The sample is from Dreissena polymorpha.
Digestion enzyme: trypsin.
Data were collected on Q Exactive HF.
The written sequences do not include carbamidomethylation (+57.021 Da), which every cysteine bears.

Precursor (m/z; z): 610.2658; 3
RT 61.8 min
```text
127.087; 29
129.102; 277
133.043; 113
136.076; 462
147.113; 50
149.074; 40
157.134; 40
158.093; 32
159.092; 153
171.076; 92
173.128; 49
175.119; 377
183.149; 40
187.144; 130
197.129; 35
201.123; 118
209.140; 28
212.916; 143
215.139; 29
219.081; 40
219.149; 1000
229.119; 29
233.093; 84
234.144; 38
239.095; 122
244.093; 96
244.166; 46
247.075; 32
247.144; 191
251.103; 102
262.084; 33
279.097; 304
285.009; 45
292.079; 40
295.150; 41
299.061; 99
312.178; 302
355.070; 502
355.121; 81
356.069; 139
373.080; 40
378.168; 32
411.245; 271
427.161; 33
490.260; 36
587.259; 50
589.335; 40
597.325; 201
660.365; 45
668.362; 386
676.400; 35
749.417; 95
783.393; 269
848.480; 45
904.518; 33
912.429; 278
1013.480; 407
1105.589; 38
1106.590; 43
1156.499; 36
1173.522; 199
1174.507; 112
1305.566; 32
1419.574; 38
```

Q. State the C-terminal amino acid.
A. R, arginine.

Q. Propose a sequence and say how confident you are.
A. FVYDMCTEDAWVHR
Confidence in the match: near certain, 99%

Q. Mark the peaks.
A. 133.043 C(cam) immonium, 136.076 Y immonium, 158.093 y1-NH3, 159.092 W immonium, 175.119 y1, 219.081 int DM-CO, 219.149 a2, 247.075 int DM, 247.144 b2, 251.103 int YD-CO, 262.084 int CT, 279.097 int YD, 292.079 int MC, 295.150 y2-NH3, 312.178 y2, 378.168 int VYD, 411.245 y3, 587.259 y9++, 597.325 y4, 668.362 y5, 783.393 y6, 912.429 y7, 1013.480 y8, 1419.574 y11

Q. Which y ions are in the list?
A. y1, y2, y3, y4, y5, y6, y7, y8, y9 and y11.

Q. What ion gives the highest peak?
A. Identity of m/z 219.149: a2 - the first 2 residues (FV), charge 1+, minus CO.

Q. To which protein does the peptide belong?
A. Mitochondria-eating protein C-terminal domain-containing protein (DPMN_105756, A0A9D4QHR6), residues 45 to 58.